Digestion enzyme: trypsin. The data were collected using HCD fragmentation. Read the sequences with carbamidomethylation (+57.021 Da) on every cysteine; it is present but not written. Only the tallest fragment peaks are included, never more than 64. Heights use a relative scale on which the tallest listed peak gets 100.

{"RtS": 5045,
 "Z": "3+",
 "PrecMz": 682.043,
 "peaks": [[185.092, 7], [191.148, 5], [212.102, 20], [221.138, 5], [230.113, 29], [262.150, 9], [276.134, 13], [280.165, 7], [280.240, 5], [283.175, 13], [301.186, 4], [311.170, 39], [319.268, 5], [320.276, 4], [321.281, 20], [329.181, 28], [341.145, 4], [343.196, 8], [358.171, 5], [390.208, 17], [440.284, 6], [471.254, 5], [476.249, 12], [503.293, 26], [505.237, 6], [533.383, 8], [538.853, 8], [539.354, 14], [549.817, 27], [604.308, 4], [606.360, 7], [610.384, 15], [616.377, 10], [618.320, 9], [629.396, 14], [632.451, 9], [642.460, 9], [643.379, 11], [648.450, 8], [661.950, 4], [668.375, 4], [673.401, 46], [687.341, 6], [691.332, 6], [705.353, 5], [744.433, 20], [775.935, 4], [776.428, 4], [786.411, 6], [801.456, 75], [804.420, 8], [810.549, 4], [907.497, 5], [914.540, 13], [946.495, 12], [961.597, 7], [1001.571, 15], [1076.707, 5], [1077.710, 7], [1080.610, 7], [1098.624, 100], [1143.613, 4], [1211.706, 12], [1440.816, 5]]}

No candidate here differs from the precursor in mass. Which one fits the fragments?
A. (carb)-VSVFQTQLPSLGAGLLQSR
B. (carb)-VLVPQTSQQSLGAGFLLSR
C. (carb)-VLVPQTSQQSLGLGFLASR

(carb)-VSVFQTQLPSLGAGLLQSR, candidate A. Matched fragment ions of the b and y series: 20 for A, 1 for B and 1 for C.

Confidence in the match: 0.99
Labelled peaks: 185.092 [PS internal]; 212.102 [b(2)-H2O+]; 230.113 [b(2)+]; 262.150 [y(2)+]; 276.134 [FQ internal]; 301.186 [a(3)+]; 311.170 [b(3)-H2O+]; 329.181 [b(3)+]; 343.196 [TQL internal]; 358.171 [QTQ internal]; 390.208 [y(3)+]; 471.254 [QTQL internal]; 476.249 [b(4)+]; 503.293 [y(4)+]; 505.237 [FQTQ internal]; 549.817 [y(11)++]; 604.308 [b(5)+]; 606.360 [y(12)++]; 616.377 [y(5)+]; 673.401 [y(6)+]; 687.341 [b(6)-H2O+]; 705.353 [b(6)+]; 744.433 [y(7)+]; 775.935 [y(15)-H2O++]; 776.428 [y(15)-NH3++]; 801.456 [y(8)+]; 914.540 [y(9)+]; 946.495 [b(8)+]; 1001.571 [y(10)+]; 1080.610 [y(11)-H2O+]; 1098.624 [y(11)+]; 1211.706 [y(12)+]; 1440.816 [y(14)+]